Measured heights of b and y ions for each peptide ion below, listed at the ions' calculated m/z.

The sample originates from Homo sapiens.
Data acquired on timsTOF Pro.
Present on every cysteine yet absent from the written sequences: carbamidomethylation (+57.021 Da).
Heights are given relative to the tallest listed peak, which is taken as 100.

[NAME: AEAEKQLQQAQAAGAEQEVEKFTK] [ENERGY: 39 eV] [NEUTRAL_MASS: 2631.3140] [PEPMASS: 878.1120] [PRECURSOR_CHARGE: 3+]
mz  rel_int  annotation
613.312  75  b11^2+
633.322  100  y11^2+
648.831  69  b12^2+
684.349  57  b13^2+
768.389  81  y14^2+
770.404  68  b7
898.463  89  b8
1052.537  66  y19^2+
1097.559  57  b10
1265.637  63  y11
1336.674  47  y12
1407.711  19  y13

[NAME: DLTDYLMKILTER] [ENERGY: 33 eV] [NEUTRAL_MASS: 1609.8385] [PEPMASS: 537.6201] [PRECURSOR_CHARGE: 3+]
mz  rel_int  annotation
330.166  44  b3
380.240  85  y6^2+
502.302  67  y8^2+
518.293  95  y4
583.834  100  y9^2+
608.256  67  b5
631.377  48  y5
641.347  92  y10^2+
691.871  58  y11^2+
759.472  71  y6
890.513  69  y7
1003.597  51  y8
1166.660  48  y9

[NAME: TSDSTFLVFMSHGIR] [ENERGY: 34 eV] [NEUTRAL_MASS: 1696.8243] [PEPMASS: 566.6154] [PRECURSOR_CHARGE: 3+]
mz  rel_int  annotation
304.114  82  b3
424.216  65  y7^2+
473.750  79  y8^2+
482.283  77  y4
569.315  100  y5
654.350  86  y11^2+
700.356  82  y6
847.424  80  y7
946.493  69  y8
1206.645  17  y10

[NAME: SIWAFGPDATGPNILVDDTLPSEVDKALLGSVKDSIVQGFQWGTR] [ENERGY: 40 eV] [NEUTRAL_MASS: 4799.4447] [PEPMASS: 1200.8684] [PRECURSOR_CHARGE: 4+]
mz  rel_int  annotation
333.188  32  y3
387.203  41  b3
458.240  71  b4
490.241  24  y8^2+
605.308  36  b5
662.330  100  b6
761.394  17  y13^2+
851.416  14  y7
874.409  11  b8
945.446  41  b9
979.474  11  y8
1046.494  28  b10
1078.543  16  y9
1095.605  34  y20^2+
1103.516  11  b11
1200.568  5  b12
1202.653  29  y22^2+
1310.690  24  y24^2+
1359.217  24  y25^2+
1405.698  13  b27^2+

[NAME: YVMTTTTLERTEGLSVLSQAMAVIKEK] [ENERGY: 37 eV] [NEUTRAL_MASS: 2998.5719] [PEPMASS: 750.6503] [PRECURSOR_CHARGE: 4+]
mz  rel_int  annotation
263.139  100  b2
394.180  70  b3
404.250  81  y3
517.334  83  y4
552.808  98  y10^2+
616.403  41  y5
687.440  35  y6
697.323  67  b6
818.480  79  y7
889.518  88  y8
1017.576  53  y9
1091.557  57  b20^2+
1104.608  47  y10
1152.136  60  y21^2+
1202.659  21  y22^2+
1303.707  75  y24^2+

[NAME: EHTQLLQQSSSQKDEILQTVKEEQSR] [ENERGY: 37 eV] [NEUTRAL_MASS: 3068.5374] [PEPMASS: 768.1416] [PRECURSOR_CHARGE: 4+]
mz  rel_int  annotation
262.151  53  y2
267.109  63  b2
552.786  71  y9^2+
609.299  50  b5
609.328  51  y10^2+
648.295  100  y5
665.870  100  y11^2+
722.383  41  b6
730.391  39  y12^2+
776.390  22  y6
851.952  60  y14^2+
875.458  31  y7
926.955  46  b16^2+
976.506  66  y8
1047.527  46  b18^2+

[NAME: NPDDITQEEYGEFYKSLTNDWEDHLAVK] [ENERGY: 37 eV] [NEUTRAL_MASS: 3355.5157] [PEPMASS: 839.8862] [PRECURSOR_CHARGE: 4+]
mz  rel_int  annotation
317.218  66  y3
442.157  96  b4
499.259  56  y8^2+
555.241  83  b5
656.289  81  b6
682.388  27  y6
784.347  69  b7
811.431  72  y7
828.423  85  y14^2+
909.955  100  y15^2+
913.390  85  b8
1042.432  38  b9
1076.521  45  y18^2+
1158.053  59  y19^2+
1351.125  69  y22^2+

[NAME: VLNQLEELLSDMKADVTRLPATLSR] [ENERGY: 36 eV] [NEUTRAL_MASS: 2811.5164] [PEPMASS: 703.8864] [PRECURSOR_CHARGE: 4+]
mz  rel_int  annotation
375.235  50  y3
455.261  23  b4
507.806  55  y9^2+
557.341  100  y10^2+
568.345  42  b5
644.373  6  y6
650.373  42  y12^2+
697.388  37  b6
714.420  91  y13^2+
757.457  33  y7
779.940  56  y14^2+
837.454  75  y15^2+
880.970  46  y16^2+
937.512  94  y17^2+
994.054  73  y18^2+
1058.575  84  y19^2+
1113.674  20  y10
1123.096  51  y20^2+
1179.639  33  y21^2+
1299.738  6  y12
1584.830  6  b14

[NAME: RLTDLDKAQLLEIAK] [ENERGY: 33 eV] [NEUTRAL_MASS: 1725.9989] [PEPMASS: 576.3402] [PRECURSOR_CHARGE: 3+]
mz  rel_int  annotation
331.234  46  y3
371.240  38  b3
457.259  60  b8^2+
486.267  52  b4
507.321  38  y9^2+
573.361  57  y5
577.830  57  b10^2+
599.351  81  b5
634.372  49  b11^2+
686.445  47  y6
698.893  82  b12^2+
714.378  100  b6
755.435  45  b13^2+
814.503  36  y7
842.473  19  b7
885.540  28  y8
913.510  32  b8
1041.569  38  b9
1128.662  31  y10
1154.653  45  b10

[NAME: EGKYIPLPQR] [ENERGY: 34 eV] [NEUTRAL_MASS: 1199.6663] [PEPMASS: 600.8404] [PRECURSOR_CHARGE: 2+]
mz  rel_int  annotation
315.166  74  b3
400.230  40  y3
478.230  41  b4
513.314  60  y4
591.314  28  b5
610.367  100  y5
723.451  66  y6
886.515  28  y7

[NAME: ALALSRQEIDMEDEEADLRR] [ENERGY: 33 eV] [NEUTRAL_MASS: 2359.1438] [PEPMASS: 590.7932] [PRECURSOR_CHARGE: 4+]
mz  rel_int  annotation
315.688  90  y5^2+
380.209  100  y6^2+
444.730  86  y7^2+
502.244  74  y8^2+
632.285  64  y10^2+
689.799  41  y11^2+
759.411  53  y6
874.891  31  y14^2+

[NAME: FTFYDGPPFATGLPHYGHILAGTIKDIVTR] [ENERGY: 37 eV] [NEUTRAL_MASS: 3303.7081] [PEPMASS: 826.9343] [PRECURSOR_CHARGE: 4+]
mz  rel_int  annotation
473.290  100  y8^2+
593.861  69  y11^2+
603.346  79  y5
674.282  53  b5
718.933  94  y13^2+
828.356  52  b7
828.975  63  y15^2+
945.573  36  y8
1002.573  51  y18^2+
1002.594  7  y9
1072.477  45  b9
1073.631  52  y10
1117.126  71  y21^2+
1186.715  21  y11
1190.660  66  y22^2+
1239.187  47  y23^2+